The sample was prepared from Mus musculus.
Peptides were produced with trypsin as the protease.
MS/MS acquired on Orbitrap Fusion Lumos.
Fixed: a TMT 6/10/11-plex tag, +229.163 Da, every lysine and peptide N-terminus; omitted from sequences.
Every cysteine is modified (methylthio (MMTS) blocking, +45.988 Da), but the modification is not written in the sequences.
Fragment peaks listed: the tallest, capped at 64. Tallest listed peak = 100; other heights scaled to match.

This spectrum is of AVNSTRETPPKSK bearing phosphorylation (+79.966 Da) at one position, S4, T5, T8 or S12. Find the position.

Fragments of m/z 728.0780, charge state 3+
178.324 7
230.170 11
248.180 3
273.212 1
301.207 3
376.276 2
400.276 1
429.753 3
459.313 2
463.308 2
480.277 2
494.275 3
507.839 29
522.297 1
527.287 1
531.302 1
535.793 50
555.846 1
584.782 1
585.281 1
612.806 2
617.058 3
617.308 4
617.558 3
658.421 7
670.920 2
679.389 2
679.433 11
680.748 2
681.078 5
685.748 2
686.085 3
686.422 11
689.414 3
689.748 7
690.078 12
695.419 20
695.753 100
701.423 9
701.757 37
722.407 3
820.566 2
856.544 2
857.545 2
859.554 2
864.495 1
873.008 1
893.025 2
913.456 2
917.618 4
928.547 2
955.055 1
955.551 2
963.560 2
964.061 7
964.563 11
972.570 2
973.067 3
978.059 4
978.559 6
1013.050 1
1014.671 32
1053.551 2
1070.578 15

site: T8 | peptide: AVNSTRET(ph)PPKSK. Modification at T8 explains b6 2+ at 429.753 and b7 2+ at 494.275; modification at T5 does not. Ion(s) b6 2+ at 429.753 and b7 2+ at 494.275: match for T8, no match for S4. T8 accounts for y5 2+ at 507.839, y4 at 917.618 and y5 at 1014.671, which S12 cannot do.

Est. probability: 0.99
Interpreted peaks:
y1	376.276
y2	463.308
y3	820.566
y4	917.618
y4 2+	459.313
y5	1014.671
y5 2+	507.839
b1	301.207
b2	400.276
b6 2+	429.753
b7 2+	494.275
b8 2+	584.782
b8-H3PO4	1070.578
b8-H3PO4 2+	535.793
a1	273.212
p-H3PO4 3+	695.419
p-NH3 3+	722.407
whole tag	230.170
b8 2+ isotope	585.281